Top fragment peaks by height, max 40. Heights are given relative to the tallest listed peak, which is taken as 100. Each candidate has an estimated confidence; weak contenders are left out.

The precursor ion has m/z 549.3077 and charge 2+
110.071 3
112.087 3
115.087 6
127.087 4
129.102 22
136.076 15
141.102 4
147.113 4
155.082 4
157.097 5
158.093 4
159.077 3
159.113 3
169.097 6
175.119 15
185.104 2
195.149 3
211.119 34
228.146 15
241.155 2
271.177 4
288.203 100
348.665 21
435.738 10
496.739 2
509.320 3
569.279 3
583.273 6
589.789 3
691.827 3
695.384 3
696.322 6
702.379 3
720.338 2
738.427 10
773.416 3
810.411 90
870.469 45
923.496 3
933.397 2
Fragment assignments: 112.087 = imm R-NH3 | 141.102 = PA-CO internal | 158.093 = y1-NH3 | 169.097 = PA internal | 175.119 = y1 | 211.119 = b2-NH3 | 228.146 = b2 | 271.177 = y2-NH3 | 288.203 = y2 | 435.738 = y7++ | 509.320 = b5 | 583.273 = PALE(+57.02)D internal | 695.384 = b6 | 702.379 = y5 | 773.416 = y6 | 810.411 = b7 | 870.469 = y7 | 923.496 = b8
Proposed peptide: ARPALE(+57.02)DLR
Confidence in the match: 0.90
Modified residues: carbamidomethylation on E6 | Elemental formula: C46H80N16O15 | Calculated monoisotopic mass: 1096.5989 Da | Precursor mass error: +1.8 ppm | Bond coverage: 7 of 8 | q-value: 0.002 | Organism: Mus musculus

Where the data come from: The biological source of the sample is Mus musculus. Aged female mice were fed a high-fat diet with angiotensin II infusion to model HFpEF, then treated with semaglutide, vehicle or pair feeding, and compared with chow controls. Left ventricle and plasma proteomes were measured. Recorded for this sample: material: blood plasma. Cleaved with trypsin. Fragmentation was carried out by HCD.